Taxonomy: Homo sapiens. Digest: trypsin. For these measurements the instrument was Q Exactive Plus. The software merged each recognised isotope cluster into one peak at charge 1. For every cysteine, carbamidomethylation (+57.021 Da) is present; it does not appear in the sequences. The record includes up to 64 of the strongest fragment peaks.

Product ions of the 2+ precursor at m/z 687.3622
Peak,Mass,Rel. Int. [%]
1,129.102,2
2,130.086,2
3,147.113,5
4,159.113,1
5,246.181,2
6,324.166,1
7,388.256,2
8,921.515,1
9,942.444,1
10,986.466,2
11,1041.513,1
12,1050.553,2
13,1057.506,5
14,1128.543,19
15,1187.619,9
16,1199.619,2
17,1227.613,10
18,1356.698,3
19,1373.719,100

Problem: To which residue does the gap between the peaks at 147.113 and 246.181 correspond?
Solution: The spacing comes out at 99.068. That corresponds to valine (V), residue mass 99.068.

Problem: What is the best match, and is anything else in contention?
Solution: SVHETRFEAAVK
Confidence: very high, 99%
Alternatives: none found

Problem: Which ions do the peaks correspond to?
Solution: 147.113 (y1); 246.181 (y2); 388.256 (y4); 921.515 (y8); 1050.553 (y9); 1187.619 (y10); 324.166 (b3); 986.466 (b8); 1057.506 (b9); 1128.543 (b10); 1227.613 (b11); 129.102 (y1-H2O); 130.086 (y1-NH3); 159.113 (a2); 1199.619 (a11); 1373.719 (prec)

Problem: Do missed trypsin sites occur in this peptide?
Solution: Number missed: 1, directly after R6.

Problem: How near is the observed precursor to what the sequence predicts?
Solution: That is an error of 0.0 ppm, since the calculated m/z is 687.3622.

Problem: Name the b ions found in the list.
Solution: b3, b8, b9, b10 and b11.

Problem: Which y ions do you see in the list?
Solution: y1, y2, y4, y8, y9 and y10.